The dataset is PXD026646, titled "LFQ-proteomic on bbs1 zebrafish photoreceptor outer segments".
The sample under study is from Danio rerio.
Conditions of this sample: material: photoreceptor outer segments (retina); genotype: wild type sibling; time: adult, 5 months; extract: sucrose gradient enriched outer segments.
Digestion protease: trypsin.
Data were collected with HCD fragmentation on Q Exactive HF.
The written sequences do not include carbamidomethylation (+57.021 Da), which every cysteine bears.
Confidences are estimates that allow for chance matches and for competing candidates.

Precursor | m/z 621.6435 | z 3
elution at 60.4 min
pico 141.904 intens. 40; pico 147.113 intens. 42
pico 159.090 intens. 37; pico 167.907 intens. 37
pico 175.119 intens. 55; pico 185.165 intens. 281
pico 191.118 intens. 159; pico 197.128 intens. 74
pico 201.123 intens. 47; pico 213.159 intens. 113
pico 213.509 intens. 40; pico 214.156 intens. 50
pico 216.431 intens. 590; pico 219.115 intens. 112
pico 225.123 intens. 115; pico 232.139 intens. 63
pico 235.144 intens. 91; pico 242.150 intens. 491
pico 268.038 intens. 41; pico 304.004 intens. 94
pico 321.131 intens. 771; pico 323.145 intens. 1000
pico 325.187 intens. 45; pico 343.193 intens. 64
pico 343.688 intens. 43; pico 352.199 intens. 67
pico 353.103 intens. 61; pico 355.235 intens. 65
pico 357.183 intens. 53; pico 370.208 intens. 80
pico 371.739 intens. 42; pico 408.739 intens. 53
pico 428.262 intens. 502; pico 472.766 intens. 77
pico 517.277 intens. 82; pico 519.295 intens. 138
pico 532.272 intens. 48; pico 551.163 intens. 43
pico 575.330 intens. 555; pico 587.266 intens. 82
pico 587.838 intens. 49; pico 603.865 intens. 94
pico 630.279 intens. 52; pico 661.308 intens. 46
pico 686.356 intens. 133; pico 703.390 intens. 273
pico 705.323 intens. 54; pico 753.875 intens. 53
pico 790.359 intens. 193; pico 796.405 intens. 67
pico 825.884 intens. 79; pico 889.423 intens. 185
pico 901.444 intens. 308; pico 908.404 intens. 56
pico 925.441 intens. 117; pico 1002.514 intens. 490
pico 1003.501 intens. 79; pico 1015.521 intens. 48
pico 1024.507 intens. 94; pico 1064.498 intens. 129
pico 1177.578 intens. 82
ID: VLGSEEALYPVHYEEK
Confidence: 0.90
Calculated monoisotopic mass: 1861.9098 Da
Error: -0.6 ppm
Intensity explained: 12%
Backbone bonds with an ion: 6 of 15
Organism: Danio rerio
Peak identities: 147.113 = y1, 185.165 = a2, 213.159 = b2, 705.323 = y5, 825.884 = y14^2, 901.444 = y7, 1064.498 = y8, 1177.578 = y9